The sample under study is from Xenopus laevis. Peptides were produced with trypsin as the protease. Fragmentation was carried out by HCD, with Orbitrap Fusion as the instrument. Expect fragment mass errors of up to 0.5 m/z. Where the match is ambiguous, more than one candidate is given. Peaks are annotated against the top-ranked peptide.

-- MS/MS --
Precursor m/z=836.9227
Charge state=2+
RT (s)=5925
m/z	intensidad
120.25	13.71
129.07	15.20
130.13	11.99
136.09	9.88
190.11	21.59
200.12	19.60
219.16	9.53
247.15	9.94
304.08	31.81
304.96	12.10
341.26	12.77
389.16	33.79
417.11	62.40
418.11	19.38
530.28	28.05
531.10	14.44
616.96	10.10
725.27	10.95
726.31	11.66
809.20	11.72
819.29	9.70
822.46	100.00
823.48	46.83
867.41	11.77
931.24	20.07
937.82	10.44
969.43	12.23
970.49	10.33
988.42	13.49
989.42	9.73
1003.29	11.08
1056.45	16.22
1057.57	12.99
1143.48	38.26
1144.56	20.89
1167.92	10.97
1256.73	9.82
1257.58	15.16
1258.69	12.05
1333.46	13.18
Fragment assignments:
y7: 725.27
y8: 822.46
y9: 969.43
y10: 1056.45
y11: 1143.48
y12: 1256.73
b1: 190.11
b2: 304.08
b3: 417.11
b4: 530.28
a3: 389.16
b3+i: 418.11
y8+i: 823.48
y10+i: 1057.57
y11+i: 1144.56
Interpretation: (ac)-M(ox)NLLSSFPPPAEGVR (secure)
Elemental formula: C74H117N19O23S
Error: +1.1 ppm
Bonds covered: 8 of 14
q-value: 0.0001
From protein: Methylosome subunit pICln (clns1a.L, Q6NRW7)
Protein's organism: Xenopus laevis
Measured neutral mass: 1671.831 Da